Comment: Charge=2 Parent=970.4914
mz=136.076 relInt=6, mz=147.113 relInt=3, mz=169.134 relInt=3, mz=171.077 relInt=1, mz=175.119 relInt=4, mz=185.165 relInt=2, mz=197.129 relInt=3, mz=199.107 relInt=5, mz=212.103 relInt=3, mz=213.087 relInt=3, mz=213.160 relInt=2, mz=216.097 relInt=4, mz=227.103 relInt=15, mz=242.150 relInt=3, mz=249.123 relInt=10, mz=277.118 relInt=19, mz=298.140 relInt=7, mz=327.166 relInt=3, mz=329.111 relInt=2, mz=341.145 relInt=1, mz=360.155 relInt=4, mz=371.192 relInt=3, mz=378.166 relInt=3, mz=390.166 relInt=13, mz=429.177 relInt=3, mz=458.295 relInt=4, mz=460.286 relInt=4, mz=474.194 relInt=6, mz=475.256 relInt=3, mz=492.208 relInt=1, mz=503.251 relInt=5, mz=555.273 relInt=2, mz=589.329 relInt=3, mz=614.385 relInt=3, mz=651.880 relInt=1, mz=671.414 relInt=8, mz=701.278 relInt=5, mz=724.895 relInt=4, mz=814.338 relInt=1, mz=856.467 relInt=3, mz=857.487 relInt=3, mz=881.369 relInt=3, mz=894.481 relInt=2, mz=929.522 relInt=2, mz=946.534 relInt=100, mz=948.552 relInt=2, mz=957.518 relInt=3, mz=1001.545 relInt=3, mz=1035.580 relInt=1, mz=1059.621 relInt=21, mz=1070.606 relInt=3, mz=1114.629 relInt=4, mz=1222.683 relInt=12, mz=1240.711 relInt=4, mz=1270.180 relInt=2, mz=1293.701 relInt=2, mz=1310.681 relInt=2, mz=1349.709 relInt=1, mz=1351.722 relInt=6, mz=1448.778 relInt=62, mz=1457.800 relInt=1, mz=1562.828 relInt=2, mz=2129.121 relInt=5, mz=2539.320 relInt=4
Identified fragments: y1 +R 175.119 | y4 +ATL 460.286 | y5 +E 589.329 | y8 +PFL 946.534 | y9 +I 1059.621 | y10 +Y 1222.683 | y11 +E 1351.722 | y12 +P 1448.778 | y12++ 724.895 | y13 +N 1562.828 | b2 +FE 277.118 | b3 +T 378.166 | b4 +N 492.208 | b7 +PEY 881.369 | b3-H2O 360.155 | b4-H2O 474.194 | b6-NH3 701.278 | a2 249.123 | int PE-CO 199.107 | int NP 212.103 | int TN 216.097 | int PE 227.103 | int NPE 341.145 | int PEY 390.166 | int PEYI 503.251 | imm(Y) 136.076
Candidates:
1) FETNPEYIPFLEATLR, 99%
Modifications: none; Molecular formula: C91H134N20O27; Calculated monoisotopic mass: 1938.9727 Da; Mass error: -2.3 ppm; Measured neutral mass: 1938.968 Da; Order taken from the database: F1-E2, P9-L11, A13-L15

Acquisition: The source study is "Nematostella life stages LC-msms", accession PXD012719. The sample was taken from Nematostella vectensis. Digestion was done with trypsin. Measured on Q Exactive. The software merged each recognised isotope cluster into one peak at charge 1.